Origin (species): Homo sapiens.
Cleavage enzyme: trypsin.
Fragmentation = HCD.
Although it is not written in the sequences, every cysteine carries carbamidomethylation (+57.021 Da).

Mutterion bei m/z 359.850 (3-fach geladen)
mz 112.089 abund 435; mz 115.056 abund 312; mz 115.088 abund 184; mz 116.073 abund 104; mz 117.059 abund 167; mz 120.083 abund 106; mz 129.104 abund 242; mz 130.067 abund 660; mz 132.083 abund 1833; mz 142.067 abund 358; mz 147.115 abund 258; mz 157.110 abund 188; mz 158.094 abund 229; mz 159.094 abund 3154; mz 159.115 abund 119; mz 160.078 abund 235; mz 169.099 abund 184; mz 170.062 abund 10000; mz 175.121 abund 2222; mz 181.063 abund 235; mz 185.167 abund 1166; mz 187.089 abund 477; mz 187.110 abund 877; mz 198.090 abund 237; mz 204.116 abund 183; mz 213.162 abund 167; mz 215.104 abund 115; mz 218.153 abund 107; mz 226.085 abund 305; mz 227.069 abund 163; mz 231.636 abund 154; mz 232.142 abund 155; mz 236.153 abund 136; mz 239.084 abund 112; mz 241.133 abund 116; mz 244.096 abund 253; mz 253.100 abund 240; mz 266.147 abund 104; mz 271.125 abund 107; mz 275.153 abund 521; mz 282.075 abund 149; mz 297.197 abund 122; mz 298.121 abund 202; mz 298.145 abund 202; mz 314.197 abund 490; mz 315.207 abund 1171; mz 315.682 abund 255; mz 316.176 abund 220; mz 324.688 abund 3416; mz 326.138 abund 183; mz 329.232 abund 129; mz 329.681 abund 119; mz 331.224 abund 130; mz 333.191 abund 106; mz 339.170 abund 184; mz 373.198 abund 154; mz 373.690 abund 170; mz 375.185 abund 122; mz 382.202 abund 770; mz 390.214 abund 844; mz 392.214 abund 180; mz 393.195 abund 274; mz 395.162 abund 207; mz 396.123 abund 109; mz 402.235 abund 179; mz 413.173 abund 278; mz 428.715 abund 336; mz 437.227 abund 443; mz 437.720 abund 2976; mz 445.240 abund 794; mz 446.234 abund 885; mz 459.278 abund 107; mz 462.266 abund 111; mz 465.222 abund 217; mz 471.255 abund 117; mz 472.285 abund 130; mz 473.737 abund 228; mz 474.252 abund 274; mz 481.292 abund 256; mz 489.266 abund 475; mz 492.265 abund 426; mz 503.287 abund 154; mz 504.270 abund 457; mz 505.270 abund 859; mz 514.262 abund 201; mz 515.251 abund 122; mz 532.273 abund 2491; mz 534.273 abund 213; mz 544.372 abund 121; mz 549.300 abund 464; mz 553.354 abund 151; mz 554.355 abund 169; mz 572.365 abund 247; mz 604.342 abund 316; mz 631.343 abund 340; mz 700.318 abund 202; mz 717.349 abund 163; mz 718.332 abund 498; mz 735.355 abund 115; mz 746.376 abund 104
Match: WQDVSMRR (99%)
Mods: none | Calculated mass: 1076.5185 Da | Protein match: Histo-blood group ABO system transferase (ABO, P16442)
Peak annotations: y1 (175.12); y2 (331.22); y3 (462.27); y3^2 (231.64); y4 (549.30); y4^2 (275.15); y5^2 (324.69); y6^2 (382.20); y7^2 (446.23); y1-H2O (157.11); y1-NH3 (158.09); y2-NH3 (314.20); y3-NH3 (445.24); y4-NH3 (532.27); y4-H2O^2 (266.15); y5-NH3 (631.34); y5-H2O^2 (315.68); y5-NH3^2 (316.18); y6-NH3 (746.38); y6-H2O^2 (373.20); y6-NH3^2 (373.69); y7-H2O^2 (437.23); y7-NH3^2 (437.72); b2-NH3 (298.12); int. SMR (375.19); int. VSMR (474.25); imm. R-NH3 (112.09); imm. W (159.09)